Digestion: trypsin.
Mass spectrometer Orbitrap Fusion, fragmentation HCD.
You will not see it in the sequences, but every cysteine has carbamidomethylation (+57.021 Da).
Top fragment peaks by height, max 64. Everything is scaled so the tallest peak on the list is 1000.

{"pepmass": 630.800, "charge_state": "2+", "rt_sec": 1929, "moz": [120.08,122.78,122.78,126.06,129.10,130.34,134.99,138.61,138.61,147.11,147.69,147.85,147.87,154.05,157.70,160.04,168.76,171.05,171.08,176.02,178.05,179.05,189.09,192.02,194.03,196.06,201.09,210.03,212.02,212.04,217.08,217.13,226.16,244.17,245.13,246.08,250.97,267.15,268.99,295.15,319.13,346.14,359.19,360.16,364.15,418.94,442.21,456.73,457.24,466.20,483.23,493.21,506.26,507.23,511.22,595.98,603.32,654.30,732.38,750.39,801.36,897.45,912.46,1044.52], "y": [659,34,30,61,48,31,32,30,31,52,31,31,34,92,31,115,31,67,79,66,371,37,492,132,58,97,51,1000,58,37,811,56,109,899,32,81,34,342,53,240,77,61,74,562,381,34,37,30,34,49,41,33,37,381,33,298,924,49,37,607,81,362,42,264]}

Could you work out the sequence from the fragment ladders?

The precursor at m/z 630.800, charge 2+, has a neutral mass of 1259.585 Da.

y series (read from the C-terminus; start 19.018, water plus a proton):
y1 147.11: +128.09 = K
y2 244.17: +97.06 = P
y3 359.19: +115.02 = D
y4 506.26: +147.07 = F
y5 603.32: +97.06 = P
y6 750.39: +147.07 = F
y7 897.45: +147.06 = F
y8 1044.52: +147.07 = F
MH+ - last y ion: 216.07 = a gap, perhaps D + T, or E + S

From the N-terminus, the b series, with one proton (1.007) as its origin:
b2 217.08: +216.07 = a gap, perhaps D + T, or E + S
b3 364.15: +147.07 = F
b4 511.22: +147.07 = F

Together the steps give [216.07 Da]FFFPFDPK, with each open stretch written as its mass.

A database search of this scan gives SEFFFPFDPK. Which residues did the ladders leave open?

The gap of 216.07 is SE, calculated 216.075.
Whole peptide: calculated 1259.586 Da, measured 1259.585.

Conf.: firm, 99%
Marked peaks:
120.08 imm. F
129.10 y1-H2O
147.11 y1
189.09 a2
217.08 b2
217.13 internal-FP-CO
226.16 y2-H2O
244.17 y2
245.13 internal-FP
267.15 internal-FF-CO
295.15 internal-FF
346.14 b3-H2O
359.19 y3
360.16 internal-PFD
364.15 b3
442.21 internal-FFF
483.23 a4
493.21 b4-H2O
506.26 y4
507.23 internal-FPFD
511.22 b4
603.32 y5
732.38 y6-H2O
750.39 y6
897.45 y7
1044.52 y8